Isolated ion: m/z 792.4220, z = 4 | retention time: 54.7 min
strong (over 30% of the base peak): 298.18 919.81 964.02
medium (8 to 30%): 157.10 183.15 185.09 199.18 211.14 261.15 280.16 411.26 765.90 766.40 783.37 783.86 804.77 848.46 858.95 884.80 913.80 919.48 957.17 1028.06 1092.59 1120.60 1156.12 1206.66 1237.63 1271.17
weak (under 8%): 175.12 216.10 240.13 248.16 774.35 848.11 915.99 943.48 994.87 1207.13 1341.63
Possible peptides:
- SPLLSQETAGQKPLSVHRPPTSGC[Carbamidomethyl]LGPVPR - high
Modified residues: carbamidomethylation on C24
Chemical formula: C137H228N42O42S
Error: -4.0 ppm
Intensity explained: 76%
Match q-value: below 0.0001
Source protein: Tetraspanin-10 (TSPAN10, Q9H1Z9)
Position in protein: 7-36
Precursor neutral mass: 3165.659 Da
Assigned peaks: 175.12 y1, 1237.63 y12, 765.90 y14++, 858.95 y16++, 964.02 y18++, 1028.06 y19++, 1120.60 y21++, 1156.12 y22++, 1206.66 y23++, 804.77 y23+++, 1271.17 y24++, 919.48 y26+++, 957.17 y27+++, 994.87 y28+++, 185.09 b2, 298.18 b3, 411.26 b4, 280.16 b3-H2O, 157.10 a2, 183.15 int. PL-CO, 211.14 int. PL, 216.10 int. SQ, 919.81 y26+++ 13C

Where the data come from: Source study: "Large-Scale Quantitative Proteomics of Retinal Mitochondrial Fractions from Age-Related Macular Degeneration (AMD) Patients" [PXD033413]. The analysed material came from Homo sapiens. Experimental condition: material: retinal pigment epithelium, organelle-enriched fraction; clinical group: early AMD (Minnesota Grading System stage 2). The digest was prepared with trypsin. Measurements were performed with Orbitrap Fusion Lumos as the instrument.